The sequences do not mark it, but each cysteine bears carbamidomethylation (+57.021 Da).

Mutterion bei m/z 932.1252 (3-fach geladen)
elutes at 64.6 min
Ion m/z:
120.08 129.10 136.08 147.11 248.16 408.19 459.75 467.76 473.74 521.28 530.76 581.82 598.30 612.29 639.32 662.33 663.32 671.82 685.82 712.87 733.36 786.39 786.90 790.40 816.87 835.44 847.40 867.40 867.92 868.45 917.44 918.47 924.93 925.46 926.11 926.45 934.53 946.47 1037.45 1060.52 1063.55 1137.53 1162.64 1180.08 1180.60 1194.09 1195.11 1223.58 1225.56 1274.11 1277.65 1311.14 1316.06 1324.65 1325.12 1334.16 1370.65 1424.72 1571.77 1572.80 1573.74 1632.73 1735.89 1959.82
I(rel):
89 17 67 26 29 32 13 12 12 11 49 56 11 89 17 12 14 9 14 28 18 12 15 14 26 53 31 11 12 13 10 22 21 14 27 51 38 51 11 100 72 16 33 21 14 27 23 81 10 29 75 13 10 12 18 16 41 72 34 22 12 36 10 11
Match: AREQTFGGVNYFFDVEVGRTICTK
Est. probability: 0.99
Elemental formula: C124H188N34O38S
Calculated mass: 2793.3544 Da
Mass error: -0.2 ppm
Backbone bonds with an ion: 16 of 23
From protein: Cystatin-S (CST4, P01036)
Location: 73-96
Measured neutral mass: 2793.354 Da
Order not fixed by the main ion series: A1-F6, G18-T20
Annotation: y1 +K = 147.11 | y2 +T = 248.16 | y3 +C = 408.19 | y4 +I = 521.28 | y7 +GRT = 835.44 | y8 +V = 934.53 | y8++ = 467.76 | y9 +E = 1063.55 | y10 +V = 1162.64 | y10++ = 581.82 | y11 +D = 1277.65 | y11++ = 639.32 | y12 +F = 1424.72 | y12++ = 712.87 | y13 +F = 1571.77 | y13++ = 786.39 | y14++ +Y = 867.92 | y15++ +N = 924.93 | b6 = 733.36 | b7 +G = 790.40 | b8 +G = 847.40 | b9 +V = 946.47 | b9++ = 473.74 | b10 +N = 1060.52 | b10++ = 530.76 | b11 +Y = 1223.58 | b11++ = 612.29 | b12 +F = 1370.65 | b12++ = 685.82 | b14 +FD = 1632.73 | b14++ = 816.87 | b20++ = 1137.53 | b21++ +I = 1194.09 | b22++ +C = 1274.11 | b23++ +T = 1324.65 | y1-H2O = 129.10 | a9 = 918.47 | parent-H2O+++ = 926.11 | parent-NH3+++ = 926.45 | F immonium = 120.08 | Y immonium = 136.08 | y13++ isotope = 786.90

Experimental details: The sample was obtained from Homo sapiens. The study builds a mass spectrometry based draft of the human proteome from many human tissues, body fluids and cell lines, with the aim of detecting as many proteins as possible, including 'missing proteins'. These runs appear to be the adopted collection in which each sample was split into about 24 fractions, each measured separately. The protease here was trypsin. Frag. method: HCD.